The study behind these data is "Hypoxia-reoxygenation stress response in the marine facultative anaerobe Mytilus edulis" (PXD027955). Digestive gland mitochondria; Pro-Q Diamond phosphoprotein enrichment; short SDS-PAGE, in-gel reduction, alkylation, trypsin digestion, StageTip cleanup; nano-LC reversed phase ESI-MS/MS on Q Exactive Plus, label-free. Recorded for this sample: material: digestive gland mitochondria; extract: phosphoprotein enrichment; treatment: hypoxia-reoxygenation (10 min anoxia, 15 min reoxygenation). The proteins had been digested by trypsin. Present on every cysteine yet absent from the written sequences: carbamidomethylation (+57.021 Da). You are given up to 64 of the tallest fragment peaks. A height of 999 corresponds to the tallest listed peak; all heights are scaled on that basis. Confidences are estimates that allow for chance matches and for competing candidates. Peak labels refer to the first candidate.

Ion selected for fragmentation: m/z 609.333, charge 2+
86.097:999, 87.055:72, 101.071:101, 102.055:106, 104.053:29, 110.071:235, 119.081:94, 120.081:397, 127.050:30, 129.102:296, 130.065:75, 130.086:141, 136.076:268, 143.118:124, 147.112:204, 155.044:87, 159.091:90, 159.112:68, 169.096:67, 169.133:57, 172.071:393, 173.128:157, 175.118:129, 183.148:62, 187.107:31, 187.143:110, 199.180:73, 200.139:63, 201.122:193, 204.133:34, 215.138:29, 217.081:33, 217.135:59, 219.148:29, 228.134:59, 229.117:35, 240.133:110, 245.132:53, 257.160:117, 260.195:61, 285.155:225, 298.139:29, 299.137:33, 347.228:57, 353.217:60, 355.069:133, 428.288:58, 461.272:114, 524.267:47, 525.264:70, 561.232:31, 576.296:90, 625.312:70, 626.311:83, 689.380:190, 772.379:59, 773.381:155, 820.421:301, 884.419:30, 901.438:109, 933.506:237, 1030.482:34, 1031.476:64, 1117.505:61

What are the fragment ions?
L/I immonium (86.097), b(2) (172.071), y(7) (820.421), y(1)-H2O (129.102), y(8) (933.506), b(3) (285.155), y(1) (147.112), int(SL) (201.122), y(6) (689.380), int(SL-CO) (173.128), y(1)-NH3 (130.086), a(3) (257.160), y(4) (461.272), y(5) (576.296), b(2)-NH3 (155.044), N immonium (87.055), int(NI-CO) (200.139), y(2) (260.195), int(LM-CO) (217.135), int(NI) (228.134), y(3) (347.228), int(LM) (245.132), int(LD) (229.117), M immonium (104.053)

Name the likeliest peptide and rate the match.
GNILMLDNSLK
Confidence: 0.99

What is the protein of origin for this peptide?
TRIM2_3 (MEDL_35668, A0A8S3SQ87), residues 519 to 529.

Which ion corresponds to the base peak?
Identity of m/z 86.097: L/I immonium - the immonium ion of leucine or isoleucine.

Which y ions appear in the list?
y1, y2, y3, y4, y5, y6, y7 and y8.

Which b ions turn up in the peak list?
b2 and b3.